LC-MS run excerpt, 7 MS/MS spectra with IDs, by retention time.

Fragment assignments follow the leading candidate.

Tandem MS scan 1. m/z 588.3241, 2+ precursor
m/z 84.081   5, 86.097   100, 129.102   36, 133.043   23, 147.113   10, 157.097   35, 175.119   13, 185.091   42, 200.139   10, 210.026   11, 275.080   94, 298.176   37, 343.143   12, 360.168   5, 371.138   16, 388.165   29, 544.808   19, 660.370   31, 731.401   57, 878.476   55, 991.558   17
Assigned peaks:
84.081	Imm-K-17
86.097	Imm-L/I
129.102	y1-18
147.113	y1
157.097	a2
185.091	b2
200.139	internal AK
298.176	b3
544.808	y10^2+
660.370	y6
731.401	y7
878.476	y8
991.558	y9
Candidates:
1. SPLFAGAKQEK [high, 99%]
Modified residues: none
Residues the ladder does not order: G6-E10

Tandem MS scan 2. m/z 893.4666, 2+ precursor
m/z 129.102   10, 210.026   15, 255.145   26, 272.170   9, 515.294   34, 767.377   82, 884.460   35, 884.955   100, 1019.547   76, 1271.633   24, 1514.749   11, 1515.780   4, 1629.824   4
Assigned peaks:
255.145	y2-17
272.170	y2
515.294	y5
767.377	b7
884.460	parent-18^2+
884.955	parent-17^2+
1019.547	y9
1271.633	b11
1514.749	b14
1629.824	y15
Candidates:
1. RAHSVTDYLVESGVPR [fairly high, 90%]
Modified residues: none
Residues the ladder does not order: A2-D7, Y8-E11, S12-V14, P15-R16

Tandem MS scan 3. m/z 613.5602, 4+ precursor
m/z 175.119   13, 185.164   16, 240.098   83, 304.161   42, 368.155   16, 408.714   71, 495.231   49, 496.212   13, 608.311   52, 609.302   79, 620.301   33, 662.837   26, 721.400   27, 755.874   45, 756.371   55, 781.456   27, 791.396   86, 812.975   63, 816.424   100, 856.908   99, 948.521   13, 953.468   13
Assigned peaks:
240.098	b2-17
368.155	b3-17
408.714	y7^2+
495.231	b4-18
496.212	b4-17
608.311	b5-18
609.302	y15^3+
620.301	y5
662.837	y11^2+
721.400	b6-18
755.874	y12^2+
756.371	y12^2+ isotope
791.396	y13^2+
816.424	y7
856.908	y14^2+
953.468	y8
Candidates:
1. QQQQLLMAWDKQHPVSAWEK [fairly high, 90%]
Modified residues: none
Residues the ladder does not order: Q1-L5, D10-Q12, P14-V15, S16-K20

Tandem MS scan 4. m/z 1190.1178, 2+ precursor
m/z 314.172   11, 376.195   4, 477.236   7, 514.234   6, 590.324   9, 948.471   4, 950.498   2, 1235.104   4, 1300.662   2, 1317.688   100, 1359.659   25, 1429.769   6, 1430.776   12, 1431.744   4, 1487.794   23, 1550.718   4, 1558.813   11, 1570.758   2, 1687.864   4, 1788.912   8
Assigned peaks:
314.172	b3
376.195	y4
477.236	y5
590.324	b5
948.471	b9
950.498	y9
1300.662	y13-17
1317.688	y13
1430.776	y14
1487.794	y15
1558.813	y16
1687.864	y17
1788.912	b17
Candidates:
1. LAEIYTEAGLPNGVFNVLTGSGR at M+1 [fairly high, 90%]
Modified residues: none
Residues the ladder does not order: L1-E3, I4-Y5, P11-V14, F15-V17, G20-R23

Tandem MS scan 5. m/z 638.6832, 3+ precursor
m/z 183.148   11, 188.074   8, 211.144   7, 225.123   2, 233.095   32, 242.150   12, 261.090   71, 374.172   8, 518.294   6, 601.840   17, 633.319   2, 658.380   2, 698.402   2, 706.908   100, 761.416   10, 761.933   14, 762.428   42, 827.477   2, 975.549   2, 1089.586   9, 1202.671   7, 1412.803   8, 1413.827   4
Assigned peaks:
183.148	internal PI-28
211.144	internal PI
233.095	a2
242.150	internal IQ
261.090	b2
374.172	b3
518.294	y4
601.840	y10^2+
633.319	y5
658.380	y11^2+
698.402	y12-17^2+
706.908	y12^2+
761.416	y6
761.933	y13-18^2+
762.428	y13-17^2+
827.477	y14^2+
975.549	y8
1089.586	y9
1202.671	y10
1412.803	y12
Candidates:
1. MEIQPILNTIKDLTER [high, 99%]
Modified residues: none
Residues the ladder does not order: M1-E2, T9-I10, L13-R16

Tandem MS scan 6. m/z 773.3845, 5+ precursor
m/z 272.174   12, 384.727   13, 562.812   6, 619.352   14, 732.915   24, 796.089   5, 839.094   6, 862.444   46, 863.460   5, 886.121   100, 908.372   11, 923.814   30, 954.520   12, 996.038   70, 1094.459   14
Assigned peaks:
272.174	a2
384.727	y6^2+
562.812	y10^2+
619.352	y11^2+
732.915	y14^2+
862.444	y24^3+
886.121	y25^3+
908.372	b7
923.814	y26^3+
954.520	y8
996.038	y19^2+
1094.459	b8
Candidates:
1. WLDYNDTWLAAEWAHPSDNLGGILAVADHLSQKR [fairly high, 90%]
Modified residues: none
Residues the ladder does not order: W1-T7, A11-H15, P16-L20, G21-I23, A25-V26, A27-D28, H29-R34

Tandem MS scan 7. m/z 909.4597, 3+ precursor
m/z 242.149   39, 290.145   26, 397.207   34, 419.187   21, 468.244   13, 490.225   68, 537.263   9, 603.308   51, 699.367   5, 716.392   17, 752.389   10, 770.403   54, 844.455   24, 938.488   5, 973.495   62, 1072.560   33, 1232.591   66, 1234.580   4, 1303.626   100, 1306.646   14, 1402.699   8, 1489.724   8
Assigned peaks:
242.149	b2
290.145	y2
397.207	internal PAID
419.187	y3
468.244	internal PAIDA
490.225	y4
603.308	y5
699.367	b7
716.392	y6
752.389	b8-18
770.403	b8
844.455	y7
938.488	b10
973.495	y8
1072.560	y9
1232.591	y10
1303.626	y11
1402.699	y12
1489.724	y13
Candidates:
1. LQLDASAAPAIDASVAC(cam)VEQIIAEDR [high, 99%]
Modified residues: carbamidomethylation on C17
Residues the ladder does not order: L1-Q2, L3-A7, P9-A10, I11-A13, D25-R26

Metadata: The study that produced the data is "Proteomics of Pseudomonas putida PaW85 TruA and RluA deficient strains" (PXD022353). The sample derives from Pseudomonas putida KT2440. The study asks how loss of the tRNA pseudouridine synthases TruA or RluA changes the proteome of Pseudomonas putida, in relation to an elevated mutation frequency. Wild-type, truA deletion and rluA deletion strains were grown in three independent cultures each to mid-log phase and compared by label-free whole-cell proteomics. Proteolytic enzyme: trypsin. The instrument used was LTQ Orbitrap XL.